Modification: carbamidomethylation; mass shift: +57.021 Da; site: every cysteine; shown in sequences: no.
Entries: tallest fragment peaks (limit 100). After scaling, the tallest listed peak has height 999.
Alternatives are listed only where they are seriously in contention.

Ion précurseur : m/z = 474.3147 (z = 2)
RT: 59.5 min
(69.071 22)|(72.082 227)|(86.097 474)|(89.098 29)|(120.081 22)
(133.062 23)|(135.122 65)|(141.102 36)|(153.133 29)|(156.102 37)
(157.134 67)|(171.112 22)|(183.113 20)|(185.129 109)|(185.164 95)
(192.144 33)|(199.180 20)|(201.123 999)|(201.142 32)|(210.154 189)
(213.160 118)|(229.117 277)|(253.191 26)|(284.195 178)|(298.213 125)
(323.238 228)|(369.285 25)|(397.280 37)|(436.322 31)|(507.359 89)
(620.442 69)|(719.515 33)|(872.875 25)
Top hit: IDLAVLLGK(+6.02)
Match confidence: 98%
Runners-up: none close
PTMs: a heavy SILAC label on K9
Chemical formula: C38[13C]6H80N10O12
Monoisotopic mass: 946.6158 Da
Precursor mass error: -1.1 ppm
Bonds covered: 5 of 8
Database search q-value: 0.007
Organism: Homo sapiens
Identified fragments: 72.082: immonium V, 86.097: immonium L/I, 135.122: y1-H2O, 153.133: y1, 157.134: internal-LA-CO, 171.112: internal-AV, 185.129: internal-LA, 185.164: internal-VL-CO, 192.144: y2-H2O, 201.123: a2, 210.154: y2, 213.160: internal-VL, 229.117: b2, 284.195: internal-LAV, 323.238: y3, 397.280: internal-LAVL, 436.322: y4, 719.515: y7

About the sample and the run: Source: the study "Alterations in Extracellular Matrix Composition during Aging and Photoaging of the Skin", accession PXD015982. Sample origin: Homo sapiens. Sample details: material: skin, hip. Proteolysis was carried out with trypsin. Instrument = LTQ Orbitrap Velos.